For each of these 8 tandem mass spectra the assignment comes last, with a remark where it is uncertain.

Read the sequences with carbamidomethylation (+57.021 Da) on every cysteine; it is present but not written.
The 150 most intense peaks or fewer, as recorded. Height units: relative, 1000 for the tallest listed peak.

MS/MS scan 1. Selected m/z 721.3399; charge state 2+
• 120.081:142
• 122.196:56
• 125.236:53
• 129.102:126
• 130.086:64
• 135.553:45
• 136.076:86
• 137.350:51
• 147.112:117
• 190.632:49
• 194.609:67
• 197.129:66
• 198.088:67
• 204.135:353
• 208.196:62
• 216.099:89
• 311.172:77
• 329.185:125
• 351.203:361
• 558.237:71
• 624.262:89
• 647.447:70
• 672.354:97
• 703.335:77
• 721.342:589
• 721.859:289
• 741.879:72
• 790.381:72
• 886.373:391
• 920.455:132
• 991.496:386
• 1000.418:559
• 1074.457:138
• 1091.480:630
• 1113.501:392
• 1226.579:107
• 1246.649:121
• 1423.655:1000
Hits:
1. QSIINPDWDFGK + a sodium ion in place of a proton (+21.982 Da) (site open), 0.90
Peak identities:
120.081	immonium F
129.102	y1-H2O
130.086	y1-NH3
147.112	y1
198.088	b2-H2O
204.135	y2
216.099	b2
311.172	b3-H2O
329.185	b3
351.203	y3
721.342	precursor++
790.381	b7
886.373	y7
1000.418	y8
1074.457	b9-NH3
1091.480	b9
1113.501	y9
1226.579	y10

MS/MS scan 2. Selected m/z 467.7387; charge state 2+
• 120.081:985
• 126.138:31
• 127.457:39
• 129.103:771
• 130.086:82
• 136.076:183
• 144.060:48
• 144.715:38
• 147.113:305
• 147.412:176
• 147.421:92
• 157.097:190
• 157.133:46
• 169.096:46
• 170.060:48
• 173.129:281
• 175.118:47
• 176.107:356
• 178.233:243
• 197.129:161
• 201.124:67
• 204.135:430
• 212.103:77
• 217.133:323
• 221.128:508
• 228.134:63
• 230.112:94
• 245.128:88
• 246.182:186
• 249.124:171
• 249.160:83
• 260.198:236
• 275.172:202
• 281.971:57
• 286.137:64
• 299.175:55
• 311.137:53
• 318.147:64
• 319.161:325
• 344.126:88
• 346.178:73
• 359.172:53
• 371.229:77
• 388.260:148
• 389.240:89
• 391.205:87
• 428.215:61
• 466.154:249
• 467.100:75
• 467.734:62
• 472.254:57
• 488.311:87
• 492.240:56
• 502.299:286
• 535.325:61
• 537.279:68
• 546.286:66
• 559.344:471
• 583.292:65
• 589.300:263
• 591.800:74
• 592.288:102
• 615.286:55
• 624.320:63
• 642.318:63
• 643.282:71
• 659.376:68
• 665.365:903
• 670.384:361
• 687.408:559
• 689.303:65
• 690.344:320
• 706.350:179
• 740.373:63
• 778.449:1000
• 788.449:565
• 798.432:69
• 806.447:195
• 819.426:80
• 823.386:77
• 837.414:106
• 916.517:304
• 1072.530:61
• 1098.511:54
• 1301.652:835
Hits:
1. PFTPMDVK, 0.80
2. something unlisted, 0.20
Peak identities:
120.081	immonium F
129.103	y1-H2O
130.086	y1-NH3
147.113	y1
217.133	a2
245.128	b2
246.182	y2
346.178	b3
467.734	precursor++
492.240	y4
589.300	y5
689.303	b6
690.344	y6
837.414	y7

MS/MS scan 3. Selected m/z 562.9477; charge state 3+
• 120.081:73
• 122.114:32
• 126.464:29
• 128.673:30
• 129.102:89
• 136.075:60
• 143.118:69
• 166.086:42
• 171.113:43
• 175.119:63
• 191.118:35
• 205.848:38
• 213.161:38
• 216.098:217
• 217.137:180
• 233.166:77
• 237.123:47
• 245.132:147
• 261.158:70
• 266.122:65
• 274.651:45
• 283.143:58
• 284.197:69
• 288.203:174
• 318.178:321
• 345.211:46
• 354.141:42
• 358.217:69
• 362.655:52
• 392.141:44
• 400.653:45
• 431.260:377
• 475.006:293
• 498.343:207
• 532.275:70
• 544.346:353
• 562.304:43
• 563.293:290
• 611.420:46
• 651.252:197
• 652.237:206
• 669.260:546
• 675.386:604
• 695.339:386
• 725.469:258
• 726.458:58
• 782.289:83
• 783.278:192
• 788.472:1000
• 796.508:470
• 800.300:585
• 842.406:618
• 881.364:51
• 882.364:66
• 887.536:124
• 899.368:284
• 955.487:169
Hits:
1. QHSNSN[+0.9840]MVIMLIGNK, 0.45
2. QHSN[+0.9840]SNMVIMLIGNK, 0.30
3. Q[+0.9840]HSNSNMVIMLIGNK, 0.10
Localization is not certain.
Peak identities (best match):
129.102	y1-H2O
143.118	IG-CO internal
171.113	IG internal
213.161	VI internal
217.137	IM-CO internal
245.132	IM internal
261.158	y2
266.122	b2
284.197	LIG internal
318.178	y3
358.217	IML internal
392.141	b7-NH3++
400.653	b7++
431.260	y4
544.346	y5
651.252	b6-H2O
652.237	b6-NH3
669.260	b6
675.386	y6
782.289	b7-H2O
783.278	b7-NH3
788.472	y7
800.300	b7
881.364	b8-H2O
887.536	y8
899.368	b8

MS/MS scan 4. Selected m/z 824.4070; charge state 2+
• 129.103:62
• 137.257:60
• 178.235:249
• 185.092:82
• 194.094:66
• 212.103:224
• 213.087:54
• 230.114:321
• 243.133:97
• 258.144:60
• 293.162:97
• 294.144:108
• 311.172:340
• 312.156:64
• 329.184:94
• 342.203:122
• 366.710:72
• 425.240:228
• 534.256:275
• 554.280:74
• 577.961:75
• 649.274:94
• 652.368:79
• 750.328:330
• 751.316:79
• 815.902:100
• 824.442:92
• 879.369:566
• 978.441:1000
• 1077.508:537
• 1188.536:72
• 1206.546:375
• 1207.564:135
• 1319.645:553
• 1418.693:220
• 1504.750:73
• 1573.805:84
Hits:
1. QTVLEVVETN[+0.9840]GNSEK, 0.98
Share of listed intensity explained: 82%; Protein match: Probable splicing factor, arginine/serine-rich 7 (LOC113503821, A0A7E5WLV7)
Peak identities:
129.103	y1-H2O
212.103	b2-H2O
213.087	b2-NH3
230.114	b2
243.133	LE internal
258.144	y2-H2O
311.172	b3-H2O
312.156	b3-NH3
329.184	b3
342.203	VLE internal
425.240	b4-NH3
534.256	y5
554.280	b5-NH3
649.274	y6
652.368	b6-H2O
750.328	y7
815.902	precursor-NH3++
879.369	y8
978.441	y9
1077.508	y10
1188.536	y11-H2O
1206.546	y11
1319.645	y12
1418.693	y13

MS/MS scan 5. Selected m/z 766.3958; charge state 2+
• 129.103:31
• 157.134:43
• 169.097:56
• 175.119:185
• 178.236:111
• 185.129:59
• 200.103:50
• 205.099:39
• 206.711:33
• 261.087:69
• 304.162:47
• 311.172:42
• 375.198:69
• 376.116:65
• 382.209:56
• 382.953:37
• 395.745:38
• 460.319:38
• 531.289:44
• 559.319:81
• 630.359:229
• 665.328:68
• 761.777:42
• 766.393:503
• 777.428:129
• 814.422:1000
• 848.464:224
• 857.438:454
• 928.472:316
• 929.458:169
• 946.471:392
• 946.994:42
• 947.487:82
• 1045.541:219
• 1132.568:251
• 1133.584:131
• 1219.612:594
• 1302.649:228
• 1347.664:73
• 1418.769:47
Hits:
1. IAQSSVNW[+15.9949]AALAER, 0.75
2. something unlisted, 0.25
Peak identities:
157.134	a2
175.119	y1
185.129	b2
200.103	AQ internal
304.162	y2
375.198	y3
382.209	b4-H2O
559.319	y5
630.359	y6
665.328	y12-H2O++
766.393	precursor++
814.422	y7-H2O
928.472	y8-H2O
929.458	y8-NH3
946.471	y8
1045.541	y9
1132.568	y10
1219.612	y11
1347.664	y12

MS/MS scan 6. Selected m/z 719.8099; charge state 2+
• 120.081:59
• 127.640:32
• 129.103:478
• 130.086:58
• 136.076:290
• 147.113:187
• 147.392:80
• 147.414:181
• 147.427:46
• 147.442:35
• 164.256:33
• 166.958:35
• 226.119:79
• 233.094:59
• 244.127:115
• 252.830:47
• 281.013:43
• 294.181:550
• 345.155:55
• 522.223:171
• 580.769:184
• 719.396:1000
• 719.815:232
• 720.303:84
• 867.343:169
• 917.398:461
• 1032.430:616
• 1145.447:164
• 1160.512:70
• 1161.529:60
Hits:
1. YDKN[+0.9840]GYNSSDFK, 0.90
Share of listed intensity explained: 64%
Peak identities:
120.081	immonium F
129.103	y1-H2O
130.086	y1-NH3
136.076	immonium Y
147.113	y1
244.127	DK internal
294.181	y2
522.223	b4
580.769	y10++
719.815	precursor++
917.398	y8
1032.430	y9
1145.447	b10
1160.512	y10

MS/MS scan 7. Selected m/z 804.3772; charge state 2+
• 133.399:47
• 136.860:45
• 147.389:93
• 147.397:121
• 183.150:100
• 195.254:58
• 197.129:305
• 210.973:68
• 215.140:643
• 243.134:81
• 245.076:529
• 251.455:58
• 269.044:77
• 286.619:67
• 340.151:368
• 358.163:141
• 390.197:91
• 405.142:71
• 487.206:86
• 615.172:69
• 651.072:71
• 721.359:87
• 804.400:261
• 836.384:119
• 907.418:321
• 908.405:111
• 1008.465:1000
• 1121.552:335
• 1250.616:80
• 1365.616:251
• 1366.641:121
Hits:
1. EIDELTADW[+31.9898]LNEK, 0.85
2. something unlisted, 0.15
Share of listed intensity explained: 72%
Peak identities:
215.140	a2
243.134	b2
245.076	DE internal
340.151	b3-H2O
358.163	b3
390.197	y3
405.142	ADW[+31.9898] internal
487.206	b4
721.359	y5
836.384	y6
907.418	y7
1008.465	y8
1121.552	y9
1250.616	y10
1365.616	y11

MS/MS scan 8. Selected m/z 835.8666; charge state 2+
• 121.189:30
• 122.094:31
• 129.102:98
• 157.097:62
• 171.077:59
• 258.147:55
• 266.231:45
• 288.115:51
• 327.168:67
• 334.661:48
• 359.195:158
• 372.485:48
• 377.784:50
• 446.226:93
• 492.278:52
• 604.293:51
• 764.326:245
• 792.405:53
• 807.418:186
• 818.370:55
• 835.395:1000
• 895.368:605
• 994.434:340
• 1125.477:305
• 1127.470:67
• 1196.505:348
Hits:
1. GVTSEAMVMCASSPDK via the M+1 peak, 0.99
Share of listed intensity explained: 58%; Protein match: Aminoacyl tRNA synthase complex-interacting multifunctional protein 1 (LOC113497977, A0A7E5VZ77)
Peak identities:
129.102	a2
157.097	b2
258.147	b3
327.168	b4-H2O
359.195	y3
446.226	y4
604.293	y6
764.326	y7
895.368	y8
994.434	y9
1125.477	y10
1196.505	y11

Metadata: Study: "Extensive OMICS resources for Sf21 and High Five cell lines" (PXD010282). Species in the dataset: Spodoptera frugiperda and Trichoplusia ni. The proteins underwent trypsin digestion. Peaks come from MaxQuant's processed lists, in which most multiply charged fragments are given as 1+.